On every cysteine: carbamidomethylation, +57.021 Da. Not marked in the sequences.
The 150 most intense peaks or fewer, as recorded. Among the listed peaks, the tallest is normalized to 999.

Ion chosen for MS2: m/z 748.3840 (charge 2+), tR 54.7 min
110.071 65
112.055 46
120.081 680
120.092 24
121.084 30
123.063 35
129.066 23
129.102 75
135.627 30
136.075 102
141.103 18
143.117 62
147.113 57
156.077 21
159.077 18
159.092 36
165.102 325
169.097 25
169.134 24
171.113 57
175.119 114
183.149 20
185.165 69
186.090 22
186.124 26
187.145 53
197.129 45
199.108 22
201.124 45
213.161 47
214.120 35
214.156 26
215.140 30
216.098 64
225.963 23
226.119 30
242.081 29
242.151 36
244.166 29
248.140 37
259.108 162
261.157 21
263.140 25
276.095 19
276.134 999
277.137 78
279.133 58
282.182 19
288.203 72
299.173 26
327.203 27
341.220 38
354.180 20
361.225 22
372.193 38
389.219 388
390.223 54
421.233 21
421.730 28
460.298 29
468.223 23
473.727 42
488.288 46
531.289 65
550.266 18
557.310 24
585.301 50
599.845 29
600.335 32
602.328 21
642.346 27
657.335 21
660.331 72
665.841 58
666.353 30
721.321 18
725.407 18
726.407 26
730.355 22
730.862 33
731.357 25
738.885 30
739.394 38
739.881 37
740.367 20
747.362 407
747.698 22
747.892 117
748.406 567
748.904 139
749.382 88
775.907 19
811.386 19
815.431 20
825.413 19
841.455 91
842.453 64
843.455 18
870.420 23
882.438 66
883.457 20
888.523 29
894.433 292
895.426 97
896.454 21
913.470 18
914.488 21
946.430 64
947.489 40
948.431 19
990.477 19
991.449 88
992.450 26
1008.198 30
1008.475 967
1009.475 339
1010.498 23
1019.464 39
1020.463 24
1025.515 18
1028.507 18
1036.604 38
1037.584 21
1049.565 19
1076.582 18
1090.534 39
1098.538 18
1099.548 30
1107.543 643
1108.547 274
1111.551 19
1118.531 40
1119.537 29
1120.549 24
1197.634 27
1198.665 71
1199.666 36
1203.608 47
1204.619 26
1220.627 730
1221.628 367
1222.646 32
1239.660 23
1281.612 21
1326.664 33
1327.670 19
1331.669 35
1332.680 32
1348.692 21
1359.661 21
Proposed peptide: FQLVNFSENELR
Confidence: 0.99
Monoisotopic mass: 1494.7467 Da; Error: +4.5 ppm; Explained intensity: 59%; Bond coverage: 9 of 11; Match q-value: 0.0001; Measured neutral mass: 1494.753 Da; Order not shown by the fragments: F6-S7, N9-E10
Annotation:
ion	m/z
Imm-F	120.081
Imm-F isotope	121.084
y1	175.119
int(LV-CO)	185.165
int(VN-CO)	186.124
int(LV)	213.161
int(VN)	214.120
int(QL-CO)	214.156
int(QL)	242.151
a2	248.140
b2-NH3	259.108
b2	276.134
b2 isotope	277.137
y2	288.203
int(LVN)	327.203
int(QLV)	341.220
a3	361.225
b3-NH3	372.193
b3	389.219
b3 isotope	390.223
b4	488.288
y4	531.289
b5-NH3	585.301
b5	602.328
y5	660.331
y11-H2O++	665.841
y7	894.433
y8-NH3	991.449
y8-NH3 isotope	992.450
y8	1008.475
y8 isotope	1009.475
y9	1107.543
y9 isotope	1108.547
y10-NH3	1203.608
y10-NH3 isotope	1204.619
y10	1220.627
y10 isotope	1221.628
y11-NH3	1331.669
y11-NH3 isotope	1332.680
y11	1348.692

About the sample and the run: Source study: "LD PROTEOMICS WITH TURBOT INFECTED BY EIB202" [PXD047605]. The sample comes from Scophthalmus maximus. Sample details: material: liver lipid droplets; time: 48 hours post-injection; treatment: PBS injection (control). Proteins were cut into peptides with trypsin. The measurements used Q Exactive HF as the mass spectrometer and HCD for fragmentation.